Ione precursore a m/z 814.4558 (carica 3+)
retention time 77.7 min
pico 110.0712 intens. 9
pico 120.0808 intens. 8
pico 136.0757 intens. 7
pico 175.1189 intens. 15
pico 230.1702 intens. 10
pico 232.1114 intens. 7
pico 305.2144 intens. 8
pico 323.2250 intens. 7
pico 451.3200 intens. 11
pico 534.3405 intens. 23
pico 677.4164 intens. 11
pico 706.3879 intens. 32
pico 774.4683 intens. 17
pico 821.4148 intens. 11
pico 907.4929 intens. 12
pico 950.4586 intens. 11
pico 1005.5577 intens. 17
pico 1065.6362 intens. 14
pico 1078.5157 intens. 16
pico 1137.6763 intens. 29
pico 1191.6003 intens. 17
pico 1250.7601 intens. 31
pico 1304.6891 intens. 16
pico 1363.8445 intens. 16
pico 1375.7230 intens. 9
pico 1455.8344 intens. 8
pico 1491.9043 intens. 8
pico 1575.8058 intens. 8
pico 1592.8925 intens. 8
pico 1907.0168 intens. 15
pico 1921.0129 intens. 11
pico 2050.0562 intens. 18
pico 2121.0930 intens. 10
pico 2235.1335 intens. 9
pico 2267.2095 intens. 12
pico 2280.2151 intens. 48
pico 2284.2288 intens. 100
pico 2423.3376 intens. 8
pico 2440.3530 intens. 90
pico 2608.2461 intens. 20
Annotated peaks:
120.0808,immonium F
175.1189,y1
305.2144,cleaved tag
534.3405,y4
706.3879,y6
821.4148,y7
950.4586,y8
1078.5157,y9
1137.6763,b5
1191.6003,y10
1250.7601,b6
1304.6891,y11
1363.8445,b7
1375.7230,y12
1491.9043,b8
1575.8058,y14
Suggested sequence: (tmtpro)-K(tmtpro)EAEALLQEDGDFLVR
How sure: very high
Precursor mass error: -0.1 ppm
Share of listed intensity explained: 35%
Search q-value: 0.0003
Precursor neutral mass: 2440.346 Da
Order not fixed by the main ion series: K1-E2, A3-E4, G11-D12, F13-V15

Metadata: This sample is of Rattus norvegicus origin. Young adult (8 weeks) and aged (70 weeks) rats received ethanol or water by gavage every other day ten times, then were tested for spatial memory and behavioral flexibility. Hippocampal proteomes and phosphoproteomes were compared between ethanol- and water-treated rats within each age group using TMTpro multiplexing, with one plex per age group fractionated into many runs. The sample: material: hippocampus; time: young adult (8 weeks old at start); tmt mix: ethanol gavage and water gavage rats; fraction: 19. The protein sample was treated with trypsin for digestion. Instrument of acquisition: Q Exactive HF.